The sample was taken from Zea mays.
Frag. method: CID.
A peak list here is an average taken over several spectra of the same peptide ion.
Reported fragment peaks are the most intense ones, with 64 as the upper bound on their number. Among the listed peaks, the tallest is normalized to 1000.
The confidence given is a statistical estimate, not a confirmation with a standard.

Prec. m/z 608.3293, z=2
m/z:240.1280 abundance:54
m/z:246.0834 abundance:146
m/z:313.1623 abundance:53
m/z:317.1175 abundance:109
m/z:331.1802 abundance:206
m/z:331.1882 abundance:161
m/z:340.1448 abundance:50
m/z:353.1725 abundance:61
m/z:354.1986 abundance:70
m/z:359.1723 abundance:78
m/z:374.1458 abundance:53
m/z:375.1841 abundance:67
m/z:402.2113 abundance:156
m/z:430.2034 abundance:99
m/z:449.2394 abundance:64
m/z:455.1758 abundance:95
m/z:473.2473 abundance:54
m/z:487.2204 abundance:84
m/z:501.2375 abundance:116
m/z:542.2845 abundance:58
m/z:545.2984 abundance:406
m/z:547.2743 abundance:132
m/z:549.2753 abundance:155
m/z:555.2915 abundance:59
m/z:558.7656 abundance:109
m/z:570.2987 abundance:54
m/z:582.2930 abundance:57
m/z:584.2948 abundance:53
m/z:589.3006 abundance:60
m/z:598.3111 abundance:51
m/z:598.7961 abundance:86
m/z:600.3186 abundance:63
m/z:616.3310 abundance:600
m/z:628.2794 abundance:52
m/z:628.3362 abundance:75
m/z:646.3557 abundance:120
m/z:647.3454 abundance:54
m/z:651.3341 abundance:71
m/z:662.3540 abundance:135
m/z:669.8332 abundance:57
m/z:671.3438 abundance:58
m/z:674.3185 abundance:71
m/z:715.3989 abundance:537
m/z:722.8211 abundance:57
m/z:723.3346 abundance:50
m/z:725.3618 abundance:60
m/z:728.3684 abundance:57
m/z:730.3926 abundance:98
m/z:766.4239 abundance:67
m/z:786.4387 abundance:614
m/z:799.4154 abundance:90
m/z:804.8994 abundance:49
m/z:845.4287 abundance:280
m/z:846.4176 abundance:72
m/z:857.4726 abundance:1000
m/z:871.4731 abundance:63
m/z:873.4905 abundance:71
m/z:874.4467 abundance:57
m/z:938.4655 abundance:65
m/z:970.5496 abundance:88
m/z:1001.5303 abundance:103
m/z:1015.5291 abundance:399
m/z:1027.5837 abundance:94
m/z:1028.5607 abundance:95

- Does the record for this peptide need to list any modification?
  Nope.

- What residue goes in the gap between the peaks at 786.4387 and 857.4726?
  They sit 71.0339 apart, and that matches alanine (A) (residue mass 71.0371).

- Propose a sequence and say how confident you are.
  GMGIAAVAGIEAR
Confidence: 99%

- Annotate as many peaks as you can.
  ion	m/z
y3	375.1841
y5	545.2984
y6	616.3310
y7	715.3989
y8	786.4387
y9	857.4726
y10	970.5496
y11	1027.5837
b3	246.0834
b4	359.1723
b5	430.2034
b6	501.2375
b7	600.3186
b8	671.3438
b9	728.3684
y6-H2O	598.3111
b7-H2O	582.2930
a4	331.1802
a5	402.2113
a6	473.2473

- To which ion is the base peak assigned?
  You are looking at y9 at m/z 857.4726, which corresponds to the last 9 residues (AAVAGIEAR), charge 1+.

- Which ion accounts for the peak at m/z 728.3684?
  Peak m/z 728.3684 -> b9: the first 9 residues (GMGIAAVAG), charge 1+.

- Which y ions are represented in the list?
  y3, y5, y6, y7, y8, y9, y10 and y11.

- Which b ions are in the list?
  b3, b4, b5, b6, b7, b8 and b9.